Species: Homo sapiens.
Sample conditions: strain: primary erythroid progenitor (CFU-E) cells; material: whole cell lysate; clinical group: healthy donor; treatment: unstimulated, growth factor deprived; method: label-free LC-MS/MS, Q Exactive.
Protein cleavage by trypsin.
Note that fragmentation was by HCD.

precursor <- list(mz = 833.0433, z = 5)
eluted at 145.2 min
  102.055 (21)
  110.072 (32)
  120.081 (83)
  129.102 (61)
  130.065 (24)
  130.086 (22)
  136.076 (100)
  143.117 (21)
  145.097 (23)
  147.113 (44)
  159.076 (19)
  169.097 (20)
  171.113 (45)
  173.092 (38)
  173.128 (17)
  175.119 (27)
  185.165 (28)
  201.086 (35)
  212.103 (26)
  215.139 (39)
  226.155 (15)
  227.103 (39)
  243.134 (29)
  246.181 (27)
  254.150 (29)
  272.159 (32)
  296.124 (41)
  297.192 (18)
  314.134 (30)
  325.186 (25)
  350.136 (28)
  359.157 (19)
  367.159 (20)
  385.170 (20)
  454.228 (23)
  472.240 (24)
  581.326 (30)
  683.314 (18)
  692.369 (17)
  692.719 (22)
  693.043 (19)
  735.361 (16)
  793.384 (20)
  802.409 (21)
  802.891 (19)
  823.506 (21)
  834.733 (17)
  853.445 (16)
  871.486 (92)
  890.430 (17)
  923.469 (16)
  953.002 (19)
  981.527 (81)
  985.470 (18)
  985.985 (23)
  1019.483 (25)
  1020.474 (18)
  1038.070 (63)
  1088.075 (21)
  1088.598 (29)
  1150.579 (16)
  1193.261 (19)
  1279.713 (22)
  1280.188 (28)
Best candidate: LGTAEIEDAIADHPAVPESAVIGYPHDIKGEAAFAFIVVK
Confidence in the match: 0.90
Formula: C191H294N46O58
Monoisotopic mass: 4160.1470 Da
Matched intensity: 68%
Source protein: Acetyl-coenzyme A synthetase 2-like, mitochondrial (ACSS1, Q9NUB1)
Protein's organism: Homo sapiens
Stretches of unproven order: L1-G2, A4-E5, I6-V16, P17-V21, G23-Y24, P25-A33, F34-I37
Peak identities:
102.055 imm E
110.072 imm H
120.081 imm F
129.102 y1-H2O
130.086 y1-NH3
136.076 imm Y
143.117 a2
145.097 TA-CO internal
147.113 y1
159.076 GT internal
169.097 PA internal
171.113 b2
173.092 TA internal
173.128 y3++
201.086 AE internal
215.139 EI-CO internal
227.103 PE internal
243.134 EI internal
246.181 y2
254.150 b3-H2O
272.159 b3
296.124 PES-H2O internal
314.134 PES internal
325.186 b4-H2O
359.157 GTAE internal
385.170 PESA internal
454.228 b5-H2O
472.240 b5
581.326 y16+++
802.409 b16++
823.506 y7
871.486 y16++
981.527 y18++
985.470 b20-H2O++
1038.070 y19++